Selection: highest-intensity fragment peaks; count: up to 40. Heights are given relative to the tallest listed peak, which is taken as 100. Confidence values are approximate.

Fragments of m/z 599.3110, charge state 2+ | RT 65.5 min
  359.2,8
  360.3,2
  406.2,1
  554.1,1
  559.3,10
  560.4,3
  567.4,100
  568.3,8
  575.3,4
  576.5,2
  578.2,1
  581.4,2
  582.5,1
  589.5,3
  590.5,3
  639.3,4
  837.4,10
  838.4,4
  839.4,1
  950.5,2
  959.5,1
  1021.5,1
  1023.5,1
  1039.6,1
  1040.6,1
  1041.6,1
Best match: (+229.16)-M(+15.99)FDALAER - 90%
Modifications: a TMT 6/10/11-plex tag on the N-terminus and oxidation on M1 | Elemental formula: C49[13C]4H85N12[15N]O16S | Share of listed intensity explained: 10% | Backbone bonds with an ion: 2 of 7
Peaks accounted for:
  359.2,8 unassigned
  360.3,2 unassigned
  406.2,1 unassigned
  554.1,1 unassigned
  559.3,10 y5
  560.4,3 y5 M+1
  567.4,100 unassigned
  568.3,8 unassigned
  575.3,4 unassigned
  576.5,2 unassigned
  578.2,1 unassigned
  581.4,2 unassigned
  582.5,1 unassigned
  589.5,3 unassigned
  590.5,3 unassigned
  639.3,4 b3
  837.4,10 unassigned
  838.4,4 unassigned
  839.4,1 unassigned
  950.5,2 unassigned
  959.5,1 unassigned
  1021.5,1 unassigned
  1023.5,1 b7
  1039.6,1 unassigned
  1040.6,1 unassigned
  1041.6,1 unassigned

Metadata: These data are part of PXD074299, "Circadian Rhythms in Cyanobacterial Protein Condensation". Biological source: Synechococcus elongatus PCC 7942 = FACHB-805. Experimental condition: strain: PCC 7942; time: dawn; extract: insoluble pellet fraction. Proteolytic enzyme: trypsin. Fragmentation: CID; instrument: Orbitrap Fusion Lumos. Fragment m/z values are accurate only to about 0.5.